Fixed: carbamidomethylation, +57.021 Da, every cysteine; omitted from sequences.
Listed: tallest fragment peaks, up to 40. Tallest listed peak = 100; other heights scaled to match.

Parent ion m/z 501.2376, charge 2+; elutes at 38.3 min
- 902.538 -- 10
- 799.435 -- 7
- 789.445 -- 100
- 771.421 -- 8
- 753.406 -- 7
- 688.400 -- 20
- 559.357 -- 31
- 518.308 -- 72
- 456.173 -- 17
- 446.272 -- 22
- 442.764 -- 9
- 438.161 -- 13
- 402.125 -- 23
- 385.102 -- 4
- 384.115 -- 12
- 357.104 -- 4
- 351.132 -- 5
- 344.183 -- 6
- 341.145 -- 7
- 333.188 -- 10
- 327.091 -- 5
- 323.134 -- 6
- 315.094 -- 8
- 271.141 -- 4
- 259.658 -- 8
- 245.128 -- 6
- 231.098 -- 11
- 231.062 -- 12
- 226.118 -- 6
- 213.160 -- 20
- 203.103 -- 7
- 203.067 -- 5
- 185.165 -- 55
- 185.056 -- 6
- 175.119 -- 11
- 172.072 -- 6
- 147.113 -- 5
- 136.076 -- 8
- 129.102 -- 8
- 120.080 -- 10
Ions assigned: 175.119 is y1 +R, 518.308 is y4 +PFV, 259.658 is y4++, 771.421 is y7 +N[-17.0265]GV, 231.062 is b2 +DD, 385.102 is b4 +N[-17.0265]G, 203.067 is a2, 357.104 is a4, 120.080 is immonium F
Plausible peptides:
1) DDN[-17.0265]GVPFVR: low
Observed mass: 1000.461 Da

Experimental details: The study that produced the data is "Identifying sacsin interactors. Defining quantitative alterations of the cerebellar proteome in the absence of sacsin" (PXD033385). Species listed for the study: Homo sapiens and Mus musculus. Sample conditions: strain: C57BL/6; material: cerebellum; genotype: wild type; extract: whole tissue lysate (8 M urea); method: Orbitrap Exploris 480. Digestion protease: trypsin. Which fragmentation method? HCD.